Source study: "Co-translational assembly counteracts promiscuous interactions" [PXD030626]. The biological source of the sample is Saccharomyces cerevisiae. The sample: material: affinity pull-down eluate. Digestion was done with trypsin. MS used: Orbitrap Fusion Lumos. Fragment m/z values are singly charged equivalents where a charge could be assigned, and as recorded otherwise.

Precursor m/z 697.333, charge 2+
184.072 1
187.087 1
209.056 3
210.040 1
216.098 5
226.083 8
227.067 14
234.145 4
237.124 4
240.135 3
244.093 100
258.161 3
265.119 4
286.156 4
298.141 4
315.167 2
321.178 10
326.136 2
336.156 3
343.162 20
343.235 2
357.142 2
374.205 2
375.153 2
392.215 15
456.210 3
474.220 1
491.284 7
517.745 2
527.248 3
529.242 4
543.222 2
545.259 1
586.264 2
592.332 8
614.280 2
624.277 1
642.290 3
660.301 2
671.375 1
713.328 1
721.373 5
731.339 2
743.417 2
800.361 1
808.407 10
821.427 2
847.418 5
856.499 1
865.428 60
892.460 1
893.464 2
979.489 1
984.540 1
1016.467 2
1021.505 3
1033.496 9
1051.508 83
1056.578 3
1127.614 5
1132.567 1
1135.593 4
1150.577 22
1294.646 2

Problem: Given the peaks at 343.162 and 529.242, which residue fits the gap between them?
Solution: Here the gap is 186.080, a match for tryptophan (W) with its residue mass of 186.079.

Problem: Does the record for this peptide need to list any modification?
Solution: No, none.

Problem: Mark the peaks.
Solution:
216.098 a2
226.083 b2-H2O
227.067 b2-NH3
234.145 y2
244.093 b2
258.161 internal VW-CO
286.156 internal VW
315.167 a3
321.178 y3
326.136 b3-NH3
343.162 b3
374.205 y4-H2O
375.153 internal GSET
392.215 y4
491.284 y5
517.745 y10-NH3^2
529.242 b4
586.264 b5
592.332 y6
721.373 y7
808.407 y8
847.418 y9-H2O
865.428 y9
1033.496 y10-H2O
1051.508 y10
1132.567 y11-H2O
1150.577 y11

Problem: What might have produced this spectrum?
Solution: DQVWGSETVASSK (99%)